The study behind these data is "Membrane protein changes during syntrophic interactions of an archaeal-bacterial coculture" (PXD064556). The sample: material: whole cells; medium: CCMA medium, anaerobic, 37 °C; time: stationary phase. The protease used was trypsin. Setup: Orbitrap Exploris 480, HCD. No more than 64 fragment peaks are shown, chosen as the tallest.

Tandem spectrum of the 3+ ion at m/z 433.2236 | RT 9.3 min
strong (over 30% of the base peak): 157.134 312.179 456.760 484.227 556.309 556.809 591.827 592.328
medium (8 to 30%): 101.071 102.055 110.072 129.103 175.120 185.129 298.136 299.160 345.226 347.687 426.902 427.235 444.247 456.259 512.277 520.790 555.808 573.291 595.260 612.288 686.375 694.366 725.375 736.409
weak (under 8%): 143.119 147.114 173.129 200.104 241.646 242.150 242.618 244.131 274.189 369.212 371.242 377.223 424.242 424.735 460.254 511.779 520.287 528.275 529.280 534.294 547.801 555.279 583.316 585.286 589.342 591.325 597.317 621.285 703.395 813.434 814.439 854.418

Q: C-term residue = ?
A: Arginine (R)

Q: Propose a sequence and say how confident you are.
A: KDSIELQGDHR (0.99)

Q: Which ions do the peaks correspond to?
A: 175.12 -> y1 | 312.18 -> y2 | 484.23 -> y4 | 242.62 -> y4++ | 612.29 -> y5 | 725.38 -> y6 | 854.42 -> y7 | 585.29 -> y10++ | 244.13 -> b2 | 444.25 -> b4 | 573.29 -> b5 | 686.38 -> b6 | 814.44 -> b7 | 595.26 -> y5-NH3 | 298.14 -> y5-NH3++ | 555.28 -> b5-H2O | 101.07 -> imm(Q) | 102.06 -> imm(E) | 110.07 -> imm(H)

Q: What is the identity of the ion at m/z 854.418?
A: The ion at m/z 854.418 is y7, corresponding to the last 7 residues (ELQGDHR), charge 1+.

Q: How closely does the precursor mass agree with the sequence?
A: Error +5.2 ppm vs. calculated m/z 433.2214.

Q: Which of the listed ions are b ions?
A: b2, b4, b5, b6 and b7.